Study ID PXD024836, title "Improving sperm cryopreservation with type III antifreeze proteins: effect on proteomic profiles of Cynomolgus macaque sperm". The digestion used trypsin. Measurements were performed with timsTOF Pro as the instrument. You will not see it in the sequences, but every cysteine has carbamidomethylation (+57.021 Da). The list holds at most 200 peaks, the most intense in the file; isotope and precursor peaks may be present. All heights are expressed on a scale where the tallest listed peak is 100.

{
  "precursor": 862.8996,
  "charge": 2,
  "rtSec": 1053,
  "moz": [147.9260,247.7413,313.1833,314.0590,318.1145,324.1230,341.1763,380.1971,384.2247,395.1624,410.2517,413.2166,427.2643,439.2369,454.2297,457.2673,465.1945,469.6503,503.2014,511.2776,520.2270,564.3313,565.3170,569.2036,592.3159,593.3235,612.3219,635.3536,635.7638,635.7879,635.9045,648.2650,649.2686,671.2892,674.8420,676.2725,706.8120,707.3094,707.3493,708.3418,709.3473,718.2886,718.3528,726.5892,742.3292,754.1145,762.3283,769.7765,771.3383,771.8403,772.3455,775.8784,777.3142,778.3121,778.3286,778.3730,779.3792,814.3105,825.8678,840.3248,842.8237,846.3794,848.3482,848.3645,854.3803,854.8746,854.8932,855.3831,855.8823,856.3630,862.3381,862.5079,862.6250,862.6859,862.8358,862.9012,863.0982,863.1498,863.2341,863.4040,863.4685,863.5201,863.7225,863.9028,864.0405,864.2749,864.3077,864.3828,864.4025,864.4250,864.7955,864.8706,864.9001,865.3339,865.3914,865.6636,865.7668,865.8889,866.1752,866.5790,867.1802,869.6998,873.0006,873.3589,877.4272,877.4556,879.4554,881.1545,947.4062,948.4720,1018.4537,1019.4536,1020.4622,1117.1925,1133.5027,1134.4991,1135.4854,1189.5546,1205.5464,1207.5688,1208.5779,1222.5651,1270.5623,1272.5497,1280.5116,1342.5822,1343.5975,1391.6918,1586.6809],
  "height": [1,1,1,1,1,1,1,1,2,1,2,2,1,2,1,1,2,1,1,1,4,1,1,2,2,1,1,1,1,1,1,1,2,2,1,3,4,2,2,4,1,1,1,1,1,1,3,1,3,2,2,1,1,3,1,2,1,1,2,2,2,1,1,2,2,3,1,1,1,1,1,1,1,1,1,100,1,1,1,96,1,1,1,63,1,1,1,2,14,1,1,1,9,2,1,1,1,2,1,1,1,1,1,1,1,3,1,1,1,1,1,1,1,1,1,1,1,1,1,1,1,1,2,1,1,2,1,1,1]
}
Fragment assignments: 520.2270 = y4; 649.2686 = y5 +E; 777.3142 = y6 +Q; 848.3645 = y7 +A; 1018.4537 = y9 +AV; 1133.5027 = y10 +D; 1270.5623 = y11 +H; 635.7879 = y11^2+; 671.2892 = y12^2+ +A; 706.8120 = y13^2+ +A; 313.1833 = b3 +AIQ; 384.2247 = b4 +A; 592.3159 = b6 +AH; 707.3493 = b7 +D; 778.3730 = b8 +A; 877.4556 = b9 +V; 439.2369 = b9^2+; 948.4720 = b10 +A; 503.2014 = y4-NH3; 762.3283 = y14-NH3^2+; 854.3803 = prec-NH3^2+; 862.9012 = prec^2+; 395.1624 = int(AAHD); 593.3235 = b6 M+1; 707.3094 = y13^2+ M+1; 779.3792 = b8 M+1; 854.8746 = prec-NH3^2+ M+1; 855.3831 = prec-NH3^2+ M+2; 855.8823 = prec-NH3^2+ M+3; 1019.4536 = y9 M+1; 1020.4622 = y9 M+2; 1134.4991 = y10 M+1
Peptide call: AIQAAHDAVAQEGQCR
Probability correct: 99%
Could also be: none
Modified residues: only the fixed ones; Theoretical neutral mass: 1723.8060 Da; Intensity explained: 35%; Cleavages seen: 10 of 15; Cleavage: one end was not made by the enzyme